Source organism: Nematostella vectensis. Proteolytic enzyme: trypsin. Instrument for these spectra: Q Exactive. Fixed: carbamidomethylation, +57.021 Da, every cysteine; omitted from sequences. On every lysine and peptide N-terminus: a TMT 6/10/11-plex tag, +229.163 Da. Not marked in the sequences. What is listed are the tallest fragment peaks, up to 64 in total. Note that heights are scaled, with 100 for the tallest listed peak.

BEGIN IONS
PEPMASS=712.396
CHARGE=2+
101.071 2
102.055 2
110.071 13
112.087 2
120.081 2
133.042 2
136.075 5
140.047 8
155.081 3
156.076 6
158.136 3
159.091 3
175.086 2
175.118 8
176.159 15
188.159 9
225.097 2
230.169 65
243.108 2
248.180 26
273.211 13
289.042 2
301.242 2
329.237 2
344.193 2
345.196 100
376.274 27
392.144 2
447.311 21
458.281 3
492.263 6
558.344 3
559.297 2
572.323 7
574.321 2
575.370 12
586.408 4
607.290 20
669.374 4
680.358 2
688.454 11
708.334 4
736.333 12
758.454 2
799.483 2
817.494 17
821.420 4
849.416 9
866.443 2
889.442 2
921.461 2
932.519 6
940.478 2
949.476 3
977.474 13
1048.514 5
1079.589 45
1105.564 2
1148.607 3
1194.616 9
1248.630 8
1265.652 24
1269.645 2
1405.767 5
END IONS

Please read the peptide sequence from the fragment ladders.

A precursor at m/z 712.396 with charge 2+ means a neutral mass of 1422.777 Da.

In the y series, reading runs from the C-terminus and begins at water plus a proton (19.018):
y1 376.274: +357.256 = K(+229.16)
y2 447.311: +71.037 = A
y3 575.370: +128.059 = Q
y4 688.454: +113.084 = L/I
y5 817.494: +129.040 = E
y6 932.519: +115.025 = D
y7 1079.589: +147.070 = F
Subtracting the last y ion from MH+: 344.20 = perhaps D, after taking off the terminal +229.16

Beginning at a proton (1.007), read the b ions from the N-terminus:
b1 345.196: +344.189 = perhaps D, after taking off the terminal +229.16
b2 492.263: +147.067 = F
b3 607.290: +115.027 = D
b4 736.333: +129.043 = E
b5 849.416: +113.083 = L/I
b6 977.474: +128.058 = Q
b7 1048.514: +71.040 = A
MH+ less water exceeds the last b ion by 357.26, corresponding to K(+229.16)

Sequence with mass gaps: <gap 344.189>FDELQAK. L is written for L/I.

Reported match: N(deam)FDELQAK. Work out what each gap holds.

Gap 344.189 -> (tmt)-N(deam) (344.190)
Its calculated mass is 1422.776 Da, and the precursor gives 1422.777.

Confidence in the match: 0.99
Fragment annotation: 101.071 [immonium Q] | 102.055 [immonium E] | 120.081 [immonium F] | 230.169 [intact tag] | 345.196 [b1] | 376.274 [y1] | 392.144 [FDE internal] | 447.311 [y2] | 492.263 [b2] | 558.344 [y3-17] | 575.370 [y3] | 607.290 [b3] | 688.454 [y4] | 708.334 [a4] | 736.333 [b4] | 799.483 [y5-18] | 817.494 [y5] | 821.420 [a5] | 849.416 [b5] | 932.519 [y6] | 949.476 [a6] | 977.474 [b6] | 1048.514 [b7] | 1079.589 [y7]